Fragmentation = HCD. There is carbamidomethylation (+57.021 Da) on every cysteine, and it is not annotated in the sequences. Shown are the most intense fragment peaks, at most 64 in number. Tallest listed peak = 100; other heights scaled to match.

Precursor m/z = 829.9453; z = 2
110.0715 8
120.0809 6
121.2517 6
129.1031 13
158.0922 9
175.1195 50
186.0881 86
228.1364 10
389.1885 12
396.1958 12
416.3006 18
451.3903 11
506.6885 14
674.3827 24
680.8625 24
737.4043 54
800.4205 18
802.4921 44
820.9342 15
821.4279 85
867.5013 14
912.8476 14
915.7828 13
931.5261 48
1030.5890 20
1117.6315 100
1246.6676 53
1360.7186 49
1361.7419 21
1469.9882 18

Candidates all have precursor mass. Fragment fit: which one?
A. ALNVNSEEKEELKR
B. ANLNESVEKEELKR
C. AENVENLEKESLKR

B, namely ANLNESVEKEELKR. Matched ions (b and y): 7 for A, 12 for B and 2 for C.

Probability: 99%
Assigned peaks:
m/z 175.1195: y1
m/z 416.3006: y3
m/z 674.3827: y5
m/z 802.4921: y6
m/z 931.5261: y7
m/z 1030.5890: y8
m/z 1117.6315: y9
m/z 1246.6676: y10
m/z 1360.7186: y11
m/z 680.8625: y11^2+
m/z 737.4043: y12^2+
m/z 186.0881: b2
m/z 396.1958: b4-17
m/z 158.0922: a2
m/z 820.9342: prec-18^2+
m/z 821.4279: prec-17^2+
m/z 228.1364: int NL